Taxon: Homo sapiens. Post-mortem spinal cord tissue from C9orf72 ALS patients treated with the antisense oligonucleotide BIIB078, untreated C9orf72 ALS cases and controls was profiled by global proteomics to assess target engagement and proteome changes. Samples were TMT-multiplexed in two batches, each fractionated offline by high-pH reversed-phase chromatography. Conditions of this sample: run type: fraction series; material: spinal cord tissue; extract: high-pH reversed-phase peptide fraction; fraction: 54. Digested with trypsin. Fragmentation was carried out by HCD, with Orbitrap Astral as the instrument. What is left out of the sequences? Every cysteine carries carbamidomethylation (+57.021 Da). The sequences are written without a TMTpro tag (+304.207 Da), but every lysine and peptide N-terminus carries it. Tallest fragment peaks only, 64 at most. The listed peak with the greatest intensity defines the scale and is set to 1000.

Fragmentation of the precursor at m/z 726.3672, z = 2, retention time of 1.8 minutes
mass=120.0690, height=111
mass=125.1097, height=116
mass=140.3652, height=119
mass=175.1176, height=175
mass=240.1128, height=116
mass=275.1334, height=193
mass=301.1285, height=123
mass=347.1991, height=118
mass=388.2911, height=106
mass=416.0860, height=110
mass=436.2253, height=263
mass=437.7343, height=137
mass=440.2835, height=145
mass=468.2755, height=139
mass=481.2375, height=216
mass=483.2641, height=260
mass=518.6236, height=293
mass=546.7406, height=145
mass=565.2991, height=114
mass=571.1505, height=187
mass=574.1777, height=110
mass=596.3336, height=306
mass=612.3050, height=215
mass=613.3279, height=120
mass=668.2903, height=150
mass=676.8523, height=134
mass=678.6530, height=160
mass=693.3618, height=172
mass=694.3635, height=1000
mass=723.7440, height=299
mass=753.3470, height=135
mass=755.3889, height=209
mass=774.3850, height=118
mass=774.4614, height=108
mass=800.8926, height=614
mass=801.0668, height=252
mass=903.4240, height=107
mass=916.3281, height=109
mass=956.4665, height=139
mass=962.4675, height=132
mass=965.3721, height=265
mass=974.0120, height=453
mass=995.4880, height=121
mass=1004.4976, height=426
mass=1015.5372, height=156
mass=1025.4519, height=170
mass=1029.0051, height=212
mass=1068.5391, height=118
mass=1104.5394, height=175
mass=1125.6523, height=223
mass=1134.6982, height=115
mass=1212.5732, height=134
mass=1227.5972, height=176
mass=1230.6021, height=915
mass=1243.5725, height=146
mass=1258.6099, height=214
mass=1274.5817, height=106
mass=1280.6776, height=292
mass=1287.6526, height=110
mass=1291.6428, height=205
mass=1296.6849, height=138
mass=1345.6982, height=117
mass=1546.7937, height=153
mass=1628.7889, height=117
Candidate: YQPM(+15.99)EPNPR [0.90]
Modified residues: oxidation on M4; Calculated mass: 1450.7199 Da; Explained intensity: 17%; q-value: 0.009; From protein: Myeloperoxidase (MPO, P05164); Organism: Homo sapiens
Matched peaks:
175.1176 → y1
440.2835 → a1
468.2755 → b1
483.2641 → y4
596.3336 → b2
612.3050 → y5
694.3635 → precursor-CH4SO^2